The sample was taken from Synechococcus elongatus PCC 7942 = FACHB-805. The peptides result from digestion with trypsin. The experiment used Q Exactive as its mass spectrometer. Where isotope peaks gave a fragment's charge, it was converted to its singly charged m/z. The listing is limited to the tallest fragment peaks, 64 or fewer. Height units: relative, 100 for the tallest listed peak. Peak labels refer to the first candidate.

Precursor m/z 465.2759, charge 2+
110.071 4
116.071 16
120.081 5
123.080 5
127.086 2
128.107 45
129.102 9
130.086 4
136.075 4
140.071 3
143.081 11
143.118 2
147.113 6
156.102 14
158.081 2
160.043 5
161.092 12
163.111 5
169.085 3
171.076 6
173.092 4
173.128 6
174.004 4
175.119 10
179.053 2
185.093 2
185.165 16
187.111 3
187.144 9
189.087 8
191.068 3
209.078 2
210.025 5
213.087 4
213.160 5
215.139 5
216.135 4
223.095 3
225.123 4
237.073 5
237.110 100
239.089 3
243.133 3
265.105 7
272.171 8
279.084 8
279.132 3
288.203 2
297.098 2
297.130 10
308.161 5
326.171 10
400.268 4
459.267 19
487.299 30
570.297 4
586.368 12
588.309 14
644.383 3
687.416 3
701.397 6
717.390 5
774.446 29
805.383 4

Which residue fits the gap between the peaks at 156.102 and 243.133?
A residue mass of 87.032, that of serine (S), matches the observed gap of 87.031.

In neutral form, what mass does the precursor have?
Neutral mass: 928.537 Da; formula: (m/z − 1.00728) × 2.

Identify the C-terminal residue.
R = arginine.

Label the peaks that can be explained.
mz,ion
175.119,y(1)+ +R
272.171,y(2)+ +P
400.268,y(3)+ +K
487.299,y(4)+ +S
586.368,y(5)+ +V
687.416,y(6)+ +T
774.446,y(7)+ +S
156.102,b(1)+ +[+42.0106]-I
243.133,b(2)+ +S
225.123,b(2)-H2O+
326.171,b(3)-H2O+
128.107,a(1)+
215.139,a(2)+

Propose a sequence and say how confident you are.
[+42.0106]-ISTVSKPR (prob. 99%)

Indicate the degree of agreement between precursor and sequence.
Calculated m/z: 465.2744; error: +3.3 ppm.

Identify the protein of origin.
Type 2 NADH dehydrogenase (Synpcc7942_0101, Q31S36), residues 2 to 9; number of other genes with the same peptide: 1.

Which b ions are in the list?
b1 and b2.